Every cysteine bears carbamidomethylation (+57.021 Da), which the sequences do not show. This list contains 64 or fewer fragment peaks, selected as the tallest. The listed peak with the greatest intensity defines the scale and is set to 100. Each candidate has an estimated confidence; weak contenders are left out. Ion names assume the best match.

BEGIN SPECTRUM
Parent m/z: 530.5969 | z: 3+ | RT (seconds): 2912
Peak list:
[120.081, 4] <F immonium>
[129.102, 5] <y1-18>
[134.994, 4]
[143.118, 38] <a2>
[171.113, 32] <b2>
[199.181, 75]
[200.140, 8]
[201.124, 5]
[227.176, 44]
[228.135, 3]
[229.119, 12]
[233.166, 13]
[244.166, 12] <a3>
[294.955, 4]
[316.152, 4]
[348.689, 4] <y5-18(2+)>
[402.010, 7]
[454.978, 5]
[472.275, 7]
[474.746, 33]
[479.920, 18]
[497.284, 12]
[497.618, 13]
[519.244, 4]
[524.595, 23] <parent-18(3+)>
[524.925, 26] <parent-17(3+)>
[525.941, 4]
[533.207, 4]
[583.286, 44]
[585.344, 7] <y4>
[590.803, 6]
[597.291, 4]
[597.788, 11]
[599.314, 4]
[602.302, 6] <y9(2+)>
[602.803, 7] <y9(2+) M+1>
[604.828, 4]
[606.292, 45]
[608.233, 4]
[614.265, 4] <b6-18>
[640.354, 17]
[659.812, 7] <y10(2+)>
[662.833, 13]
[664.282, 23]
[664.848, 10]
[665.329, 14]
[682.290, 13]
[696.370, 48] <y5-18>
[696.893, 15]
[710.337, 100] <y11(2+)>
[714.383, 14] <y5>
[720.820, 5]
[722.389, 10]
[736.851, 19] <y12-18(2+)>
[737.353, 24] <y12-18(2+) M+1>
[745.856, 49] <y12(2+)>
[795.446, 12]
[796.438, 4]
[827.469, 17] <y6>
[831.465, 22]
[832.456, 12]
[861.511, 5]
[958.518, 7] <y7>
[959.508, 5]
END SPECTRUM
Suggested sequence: VATDNMMLEFYKK (prob. 0.99)
Molecular formula: C71H112N16O21S2; Calculated mass: 1588.7629 Da; Bond coverage: 8 of 12; Measured neutral mass: 1588.769 Da; Residues the ladder does not order: N5-M6, F10-K13

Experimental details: The sample was prepared from Homo sapiens. The spectra were recorded with HCD fragmentation.